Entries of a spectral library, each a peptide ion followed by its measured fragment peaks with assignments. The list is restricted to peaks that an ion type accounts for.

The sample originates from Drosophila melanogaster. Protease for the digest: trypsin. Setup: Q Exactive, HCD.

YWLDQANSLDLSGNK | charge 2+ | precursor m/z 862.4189
101.071 12 Imm-Q
129.102 31 y1-H2O
130.086 11 y1-NH3
136.075 90 Imm-Y
147.113 15 y1
159.091 34 Imm-W
201.123 15 int(SL)
229.117 11 int(LD)
318.177 16 y3
322.154 89 a2
350.149 100 b2
405.208 35 y4
518.291 26 y5
633.319 24 y6
746.403 12 y7
833.435 16 y8
947.477 26 y9
1018.517 27 y10
1129.548 13 y11-NH3
1146.576 12 y11
1261.601 27 y12
1374.684 27 y13
Probability: 99%